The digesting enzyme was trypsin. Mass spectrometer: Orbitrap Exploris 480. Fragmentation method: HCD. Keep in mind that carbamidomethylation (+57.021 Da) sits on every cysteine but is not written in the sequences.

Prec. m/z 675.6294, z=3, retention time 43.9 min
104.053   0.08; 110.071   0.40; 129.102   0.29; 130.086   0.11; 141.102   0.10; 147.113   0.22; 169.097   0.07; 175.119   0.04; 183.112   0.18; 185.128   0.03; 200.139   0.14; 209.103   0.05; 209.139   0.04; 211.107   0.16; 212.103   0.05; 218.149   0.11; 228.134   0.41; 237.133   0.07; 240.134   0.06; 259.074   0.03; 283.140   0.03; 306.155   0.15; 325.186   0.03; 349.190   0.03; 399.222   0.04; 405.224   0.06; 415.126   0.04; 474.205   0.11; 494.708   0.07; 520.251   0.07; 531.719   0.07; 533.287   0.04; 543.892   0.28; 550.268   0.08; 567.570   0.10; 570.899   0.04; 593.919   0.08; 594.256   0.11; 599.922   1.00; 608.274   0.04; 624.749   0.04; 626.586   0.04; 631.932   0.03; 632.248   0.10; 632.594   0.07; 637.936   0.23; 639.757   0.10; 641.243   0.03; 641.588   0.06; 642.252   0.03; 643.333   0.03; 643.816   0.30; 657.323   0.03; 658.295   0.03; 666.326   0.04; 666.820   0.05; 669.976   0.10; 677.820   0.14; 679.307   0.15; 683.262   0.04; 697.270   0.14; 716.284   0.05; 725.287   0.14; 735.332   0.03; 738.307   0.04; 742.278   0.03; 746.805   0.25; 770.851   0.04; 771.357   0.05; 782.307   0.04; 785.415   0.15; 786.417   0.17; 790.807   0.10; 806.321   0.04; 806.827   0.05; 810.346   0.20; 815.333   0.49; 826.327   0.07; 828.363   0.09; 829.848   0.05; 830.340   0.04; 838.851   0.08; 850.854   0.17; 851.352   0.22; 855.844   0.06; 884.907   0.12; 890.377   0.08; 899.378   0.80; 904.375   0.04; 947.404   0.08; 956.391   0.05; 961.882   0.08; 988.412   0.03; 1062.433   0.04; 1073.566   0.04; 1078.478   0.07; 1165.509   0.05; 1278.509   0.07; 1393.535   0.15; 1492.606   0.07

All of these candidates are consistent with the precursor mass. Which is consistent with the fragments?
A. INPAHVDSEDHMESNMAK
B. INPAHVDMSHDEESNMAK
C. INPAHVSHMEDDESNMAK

Answer: A

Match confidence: 99%
Assigned peaks: 104.053: Imm-M | 110.071: Imm-H | 129.102: y1-H2O | 130.086: y1-NH3 | 141.102: int. PA-CO | 147.113: y1 | 169.097: int. PA | 200.139: a2 | 209.103: int. AH | 209.139: int. HV-CO | 211.107: b2-NH3 | 212.103: int. NP | 218.149: y2 | 228.134: b2 | 237.133: int. HV | 283.140: int. NPA | 306.155: int. PAH | 325.186: b3 | 349.190: y3 | 405.224: int. PAHV | 474.205: y8 2+ | 520.251: int. PAHVD | 531.719: y9 2+ | 533.287: b5 | 550.268: y5 | 567.570: y15 3+ | 599.922: y16 3+ | 608.274: b11 2+ | 637.936: y17 3+ | 639.757: y11 2+ | 679.307: y6 | 697.270: y12 2+ | 738.307: b13 2+ | 746.805: y13 2+ | 806.321: y14-H2O 2+ | 806.827: y14-NH3 2+ | 810.346: y7 | 815.333: y14 2+ | 829.848: b15-H2O 2+ | 830.340: b15-NH3 2+ | 838.851: b15 2+ | 850.854: y15 2+ | 851.352: y15 2+ M+1 | 890.377: y16-H2O 2+ | 899.378: y16 2+ | 904.375: b16 2+ | 947.404: y8 | 1062.433: y9 | 1078.478: b10 | 1278.509: y11 | 1393.535: y12 | 1492.606: y13